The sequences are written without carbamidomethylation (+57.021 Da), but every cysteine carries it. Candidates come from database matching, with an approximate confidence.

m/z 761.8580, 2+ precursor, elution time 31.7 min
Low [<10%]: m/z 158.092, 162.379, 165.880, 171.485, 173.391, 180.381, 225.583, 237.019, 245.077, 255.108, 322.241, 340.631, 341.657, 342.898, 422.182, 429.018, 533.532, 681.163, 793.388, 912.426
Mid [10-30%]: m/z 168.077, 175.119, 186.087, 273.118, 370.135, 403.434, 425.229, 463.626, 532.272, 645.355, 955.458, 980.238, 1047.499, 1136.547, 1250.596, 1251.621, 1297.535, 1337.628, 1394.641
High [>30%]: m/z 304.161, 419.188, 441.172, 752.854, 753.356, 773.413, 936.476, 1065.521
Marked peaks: 175.119: y1; 304.161: y2; 419.188: y3; 532.272: y4; 645.355: y5; 773.413: y6; 936.476: y7; 1065.521: y8; 1136.547: y9; 1250.596: y10; 1337.628: y11; 1394.641: y12; 186.087: b2; 273.118: b3; 1047.499: y8-H2O; 168.077: b2-H2O; 255.108: b3-H2O; 370.135: b4-NH3; 441.172: b5-NH3; 158.092: a2; 752.854: parent-H2O^2+; 245.077: internal-DE; 753.356: parent-H2O^2+ iso1
Assignment: QGSNAEYQIIDER
Est. probability: 99%
Mods: none
Calculated monoisotopic mass: 1521.7059 Da
Error: -3.0 ppm
Matched intensity: 74%
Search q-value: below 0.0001
Protein match: Zinc-type alcohol dehydrogenase-like protein (Fjoh_3309, A5FEQ1)
Protein positions: 98-110
Organism: Flavobacterium johnsoniae
Measured neutral mass: 1521.701 Da
Order taken from the database: none

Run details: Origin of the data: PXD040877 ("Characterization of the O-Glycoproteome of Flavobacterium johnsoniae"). The sample was sourced from Flavobacterium johnsoniae UW101. Experimental condition: strain: UW101; extract: SDS-PAGE gel bands, trypsin digest. Protein cleavage by trypsin. Note that the instrument was Orbitrap Fusion Lumos.